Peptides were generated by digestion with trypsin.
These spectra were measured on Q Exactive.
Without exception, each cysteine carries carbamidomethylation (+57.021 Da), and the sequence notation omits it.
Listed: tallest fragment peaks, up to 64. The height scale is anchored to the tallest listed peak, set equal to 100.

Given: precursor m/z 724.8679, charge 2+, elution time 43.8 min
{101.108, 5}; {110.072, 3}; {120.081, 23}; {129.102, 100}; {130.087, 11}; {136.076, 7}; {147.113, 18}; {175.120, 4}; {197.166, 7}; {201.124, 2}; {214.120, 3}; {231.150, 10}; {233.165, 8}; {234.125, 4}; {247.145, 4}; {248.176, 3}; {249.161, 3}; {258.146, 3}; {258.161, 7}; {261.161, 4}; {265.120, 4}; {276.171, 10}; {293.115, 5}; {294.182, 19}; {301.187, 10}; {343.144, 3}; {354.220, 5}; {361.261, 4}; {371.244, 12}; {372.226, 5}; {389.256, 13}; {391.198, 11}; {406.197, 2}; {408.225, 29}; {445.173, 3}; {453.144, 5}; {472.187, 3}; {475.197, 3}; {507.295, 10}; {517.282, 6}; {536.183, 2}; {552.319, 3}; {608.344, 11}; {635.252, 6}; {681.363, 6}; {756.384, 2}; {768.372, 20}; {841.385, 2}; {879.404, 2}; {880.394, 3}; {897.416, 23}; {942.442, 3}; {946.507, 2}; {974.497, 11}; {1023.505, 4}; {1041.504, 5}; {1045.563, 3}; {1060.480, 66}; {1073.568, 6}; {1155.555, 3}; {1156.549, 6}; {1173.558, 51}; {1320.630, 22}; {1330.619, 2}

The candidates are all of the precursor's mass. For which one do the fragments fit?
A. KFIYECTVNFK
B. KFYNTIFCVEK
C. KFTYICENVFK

A, that is, KFIYECTVNFK.

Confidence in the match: very strong
Labelled peaks: y1 +K 147.113 | y2 +F 294.182 | y3 +N 408.225 | y4 +V 507.295 | y5 +T 608.344 | y6 +C 768.372 | y7 +E 897.416 | y8 +Y 1060.480 | y9 +I 1173.558 | y10 +F 1320.630 | b2 +KF 276.171 | b3 +I 389.256 | b4 +Y 552.319 | b5 +E 681.363 | b6 +C 841.385 | b7 +T 942.442 | b8 +V 1041.504 | b9 +N 1155.555 | y1-H2O 129.102 | y1-NH3 130.087 | y3-NH3 391.198 | y7-H2O 879.404 | y7-NH3 880.394 | b2-H2O 258.161 | b3-H2O 371.244 | b3-NH3 372.226 | b8-H2O 1023.505 | a1 101.108 | a2 248.176 | a3 361.261 | internal TV 201.124 | internal VN 214.120 | internal FI-CO 233.165 | internal FI 261.161 | internal YE-CO 265.120 | internal YE 293.115 | internal IYE 406.197 | internal YEC 453.144 | internal CTVN 475.197 | imm(F) 120.081 | imm(Y) 136.076